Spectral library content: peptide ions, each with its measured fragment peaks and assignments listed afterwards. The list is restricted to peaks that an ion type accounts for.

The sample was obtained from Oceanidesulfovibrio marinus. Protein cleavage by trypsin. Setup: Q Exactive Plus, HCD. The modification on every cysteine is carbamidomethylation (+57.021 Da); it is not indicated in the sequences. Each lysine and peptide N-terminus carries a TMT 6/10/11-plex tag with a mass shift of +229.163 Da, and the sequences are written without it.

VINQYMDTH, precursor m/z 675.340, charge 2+
101.071=3% = immonium Q
104.053=5% = immonium M
110.071=43% = immonium H
136.076=25% = immonium Y
156.077=100% = y1
230.170=50% = cleaved tag
239.113=18% = y2-H2O
257.124=39% = y2
301.243=8% = a1
329.238=16% = b1
372.150=11% = y3
442.322=9% = b2
503.191=4% = y4
556.364=10% = b3
656.428=4% = a4
666.334=9% = prec-H2O^2
684.422=22% = b4
819.495=3% = a5
847.488=17% = b5
978.530=6% = b6
1093.556=22% = b7
Conf.: 99%

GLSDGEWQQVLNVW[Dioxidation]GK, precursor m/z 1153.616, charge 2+
159.091=3% = immonium W
230.170=35% = cleaved tag
287.192=10% = b1
372.278=9% = a2
376.275=15% = y1
400.275=18% = b2
433.296=29% = y2
487.307=11% = b3
602.333=100% = b4
634.339=30% = y3-NH3
651.365=40% = y3
659.358=5% = b5
750.434=20% = y4
760.408=7% = a6
788.397=34% = b6
864.476=38% = y5
946.484=5% = a7
974.475=19% = b7
977.560=41% = y6
1074.539=5% = a8
1076.633=19% = y7
1102.533=17% = b8
1144.604=23% = prec-H2O^2
1145.103=64% = prec-NH3^2
1187.659=3% = y8-NH3
1204.686=15% = y8
1230.595=23% = b9
1315.724=4% = y9-NH3
1329.659=21% = b10
1332.742=9% = y9
1442.749=16% = b11
1518.824=12% = y10
1556.787=9% = b12
1655.868=9% = b13
1687.868=4% = y12-NH3
1704.887=28% = y12
1873.925=3% = b14
1906.945=5% = y14
Conf.: 90%

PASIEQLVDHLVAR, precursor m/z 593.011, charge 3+
101.071=42% = immonium Q
102.055=44% = immonium E
110.071=40% = immonium H
158.092=6% = y1-NH3
175.119=35% = y1
225.098=8% = internal-DH-CO
229.129=6% = y2-NH3
230.170=20% = cleaved tag
240.097=21% = internal-EQ-H2O
246.155=21% = y2
251.150=6% = internal-HL
253.093=10% = internal-DH
258.108=21% = internal-EQ
298.187=57% = y5^2
345.223=41% = y3
352.161=5% = internal-VDH
355.700=25% = y6^2
366.176=9% = internal-DHL
398.259=15% = b2
405.234=24% = y7^2
458.307=49% = y4
461.776=13% = y8^2
465.244=8% = internal-LVDH
467.281=14% = b3-H2O
485.291=80% = b3
516.801=9% = y9-H2O^2
517.294=16% = y9-NH3^2
525.803=5% = y9^2
570.381=8% = a4
580.365=12% = b4-H2O
587.005=11% = prec-H2O^3
587.337=24% = prec-NH3^3
595.366=97% = y5
598.375=97% = b4
660.360=14% = b10^2
699.422=6% = a5
710.393=100% = y6
716.901=6% = b11^2
727.417=90% = b5
809.462=83% = y7
827.483=8% = a6
855.476=94% = b6
922.546=33% = y8
968.560=27% = b7
1050.603=12% = y9
1067.628=6% = b8
1179.645=5% = y10
1182.655=15% = b9
Conf.: 99%